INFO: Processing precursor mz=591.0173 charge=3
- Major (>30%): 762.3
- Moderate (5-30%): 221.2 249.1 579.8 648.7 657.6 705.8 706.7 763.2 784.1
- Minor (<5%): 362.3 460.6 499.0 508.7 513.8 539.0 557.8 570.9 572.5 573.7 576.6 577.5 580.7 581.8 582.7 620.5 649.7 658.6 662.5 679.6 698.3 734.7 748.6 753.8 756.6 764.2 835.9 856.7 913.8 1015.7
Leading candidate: TFLNLPSEIVPATLKK (probable, 90%)
Modifications: none
Cleavages seen: 4 of 15
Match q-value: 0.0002
Source protein: Plectin/eS10 N-terminal domain-containing protein (SELMODRAFT_37555, D8RD32)
Residues: 78-93
Species: Selaginella moellendorffii
Measured neutral mass: 1770.030 Da
Marked peaks: 221.2: a2 | 249.1: b2 | 648.7: y12^2 | 657.6: y6 | 658.6: y6 M+1 | 705.8: y13^2 | 762.3: y14^2

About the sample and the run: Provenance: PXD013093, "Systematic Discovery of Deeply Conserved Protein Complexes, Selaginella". Sample origin: Selaginella moellendorffii. Experimental condition: run type: fraction series; material: green tissue; extract: native protein extract, size exclusion chromatography; fraction: SEC fraction 06. Digested with trypsin. Acquired on Orbitrap Fusion Lumos. Fragment m/z values are accurate only to about 0.5.